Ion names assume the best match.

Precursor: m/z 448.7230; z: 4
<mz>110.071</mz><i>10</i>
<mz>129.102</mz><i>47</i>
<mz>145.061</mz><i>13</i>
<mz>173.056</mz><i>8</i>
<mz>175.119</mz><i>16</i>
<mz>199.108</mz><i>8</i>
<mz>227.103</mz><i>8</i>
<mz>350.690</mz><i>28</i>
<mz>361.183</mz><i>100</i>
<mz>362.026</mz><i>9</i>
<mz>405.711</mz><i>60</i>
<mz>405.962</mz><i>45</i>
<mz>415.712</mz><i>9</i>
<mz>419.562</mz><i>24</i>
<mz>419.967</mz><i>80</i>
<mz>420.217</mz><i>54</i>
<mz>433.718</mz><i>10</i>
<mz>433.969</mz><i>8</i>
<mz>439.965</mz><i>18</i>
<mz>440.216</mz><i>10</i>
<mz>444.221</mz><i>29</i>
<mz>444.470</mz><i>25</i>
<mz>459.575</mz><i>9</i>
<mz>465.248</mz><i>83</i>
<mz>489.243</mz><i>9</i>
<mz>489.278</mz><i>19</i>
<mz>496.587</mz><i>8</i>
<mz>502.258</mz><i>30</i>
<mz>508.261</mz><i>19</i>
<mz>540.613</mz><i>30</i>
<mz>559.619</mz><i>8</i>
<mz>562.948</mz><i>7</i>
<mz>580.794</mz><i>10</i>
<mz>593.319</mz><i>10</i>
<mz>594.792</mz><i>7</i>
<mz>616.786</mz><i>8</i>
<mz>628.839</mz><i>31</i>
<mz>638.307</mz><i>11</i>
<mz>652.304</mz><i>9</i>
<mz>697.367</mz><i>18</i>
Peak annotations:
  175.119 y1 +R
  361.183 y3 +GE
  489.278 y4 +K
  593.319 y11^2+
  628.839 y12^2+ +A
  419.562 y12^3+
  697.367 y13^2+ +H
  465.248 y13^3+
  508.261 y14^3+ +E
  540.613 y15^3+ +P
  405.711 y15^4+
  559.619 y16^3+ +G
  419.967 y16^4+
  173.056 b2 +DG
  489.243 b9^2+
  616.786 b12^2+ +N(-nh3)GT
  652.304 b13^2+ +A
  350.690 y7-H2O^2+
  145.061 a2
  444.221 precursor-H2O^4+
  444.470 precursor-NH3^4+
  199.108 int(PE-CO)
  227.103 int(PE)
  110.071 H immonium
  405.962 y15^4+ M+1
  420.217 y16^4+ M+1
Suggested sequence: DGPEHATRLN(-nh3)GTAKGER - 70%
Observed mass: 1790.863 Da

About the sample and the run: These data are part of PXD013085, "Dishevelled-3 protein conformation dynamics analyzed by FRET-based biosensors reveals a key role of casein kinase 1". Organism of origin: Homo sapiens. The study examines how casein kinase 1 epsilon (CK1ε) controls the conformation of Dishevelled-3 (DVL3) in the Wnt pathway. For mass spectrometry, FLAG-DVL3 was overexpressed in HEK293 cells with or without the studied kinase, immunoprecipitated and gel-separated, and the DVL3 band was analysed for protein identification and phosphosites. Recorded for this sample: strain: HEK293; material: immunoprecipitated FLAG-DVL3 gel band from cells; genotype: FLAG-DVL3 overexpression; extract: TiO2 phosphopeptide enrichment; method: nanoLC-MS/MS DDA HCD, 65 min gradient. Proteolytic enzyme: trypsin. For these spectra the fragmentation method was HCD.